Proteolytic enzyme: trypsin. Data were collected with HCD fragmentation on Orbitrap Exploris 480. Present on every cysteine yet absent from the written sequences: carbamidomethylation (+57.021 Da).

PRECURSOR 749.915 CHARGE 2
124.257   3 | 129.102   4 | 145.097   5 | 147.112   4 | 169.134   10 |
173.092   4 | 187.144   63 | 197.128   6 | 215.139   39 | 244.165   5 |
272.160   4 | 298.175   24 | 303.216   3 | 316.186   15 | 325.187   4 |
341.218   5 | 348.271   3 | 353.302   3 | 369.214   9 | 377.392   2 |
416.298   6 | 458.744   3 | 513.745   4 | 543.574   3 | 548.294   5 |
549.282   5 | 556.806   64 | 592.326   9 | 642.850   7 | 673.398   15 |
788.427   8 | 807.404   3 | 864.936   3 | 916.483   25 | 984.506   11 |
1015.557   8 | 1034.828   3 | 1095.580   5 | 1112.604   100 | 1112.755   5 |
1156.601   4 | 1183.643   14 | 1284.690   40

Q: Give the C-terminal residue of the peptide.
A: Lysine (K)

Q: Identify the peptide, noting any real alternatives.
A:
  TITAPVQDQELRK (prob. 99%)

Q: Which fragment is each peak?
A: y1-H2O = 129.102, int. TA-CO = 145.097, y1 = 147.112, int. TA = 173.092, a2 = 187.144, b2-H2O = 197.128, b2 = 215.139, b3-H2O = 298.175, y2 = 303.216, b3 = 316.186, int. PVQ = 325.187, b4-H2O = 369.214, y3 = 416.298, y7++ = 458.744, y9-NH3++ = 548.294, y9++ = 556.806, y10++ = 592.326, y11++ = 642.850, y5 = 673.398, y6 = 788.427, y7 = 916.483, y8 = 1015.557, y9-NH3 = 1095.580, y9 = 1112.604, y10 = 1183.643, y11 = 1284.690